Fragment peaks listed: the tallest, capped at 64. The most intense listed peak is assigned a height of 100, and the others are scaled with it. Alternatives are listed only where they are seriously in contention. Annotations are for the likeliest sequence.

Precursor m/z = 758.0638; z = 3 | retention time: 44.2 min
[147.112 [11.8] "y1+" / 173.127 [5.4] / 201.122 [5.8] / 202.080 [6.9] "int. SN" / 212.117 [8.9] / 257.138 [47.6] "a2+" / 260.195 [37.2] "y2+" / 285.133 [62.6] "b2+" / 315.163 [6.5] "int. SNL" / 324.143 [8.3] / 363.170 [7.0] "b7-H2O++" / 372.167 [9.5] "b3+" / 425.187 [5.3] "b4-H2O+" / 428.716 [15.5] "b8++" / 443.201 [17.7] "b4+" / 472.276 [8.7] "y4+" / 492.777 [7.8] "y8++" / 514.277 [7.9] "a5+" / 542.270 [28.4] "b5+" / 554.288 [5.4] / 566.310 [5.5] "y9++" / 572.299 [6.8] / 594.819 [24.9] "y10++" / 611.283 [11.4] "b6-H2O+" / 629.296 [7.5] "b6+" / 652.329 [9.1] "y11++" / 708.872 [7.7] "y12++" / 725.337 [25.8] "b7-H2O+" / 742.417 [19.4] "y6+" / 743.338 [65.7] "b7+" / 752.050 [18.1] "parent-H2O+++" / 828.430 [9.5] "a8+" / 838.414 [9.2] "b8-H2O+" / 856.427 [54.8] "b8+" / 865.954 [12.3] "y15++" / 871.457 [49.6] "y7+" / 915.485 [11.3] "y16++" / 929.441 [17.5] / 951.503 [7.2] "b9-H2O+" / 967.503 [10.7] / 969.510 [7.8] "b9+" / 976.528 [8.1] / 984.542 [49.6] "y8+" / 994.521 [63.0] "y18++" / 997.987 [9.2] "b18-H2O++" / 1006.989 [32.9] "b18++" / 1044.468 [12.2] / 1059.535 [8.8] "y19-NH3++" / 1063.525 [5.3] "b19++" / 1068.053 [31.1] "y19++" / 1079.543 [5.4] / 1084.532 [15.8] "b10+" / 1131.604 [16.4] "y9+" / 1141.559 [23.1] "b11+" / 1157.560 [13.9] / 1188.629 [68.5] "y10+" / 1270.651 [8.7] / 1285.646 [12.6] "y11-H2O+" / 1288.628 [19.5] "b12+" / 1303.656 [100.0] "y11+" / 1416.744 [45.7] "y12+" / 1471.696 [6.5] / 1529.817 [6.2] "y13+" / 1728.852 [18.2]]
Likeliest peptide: HFSAVSNLLDGFIENRPDLK
Confidence: 99%
Modified residues: none
Calculated monoisotopic mass: 2271.1648 Da
Mass error: +2.1 ppm
Explained intensity: 89%
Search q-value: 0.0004

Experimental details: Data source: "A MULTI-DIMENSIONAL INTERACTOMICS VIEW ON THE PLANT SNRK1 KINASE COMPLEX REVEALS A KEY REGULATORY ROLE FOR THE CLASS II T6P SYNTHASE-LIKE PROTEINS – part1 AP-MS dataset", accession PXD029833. Biological source: Arabidopsis thaliana. The study maps the protein interaction landscape of the plant SnRK1 kinase complex in Arabidopsis. This part holds affinity purification–mass spectrometry runs of GSrhino-tagged SnRK1 subunits and interactors, expressed in cell cultures or seedlings, with some experiments using DSP cross-linking or digitonin. Cleavage enzyme: trypsin.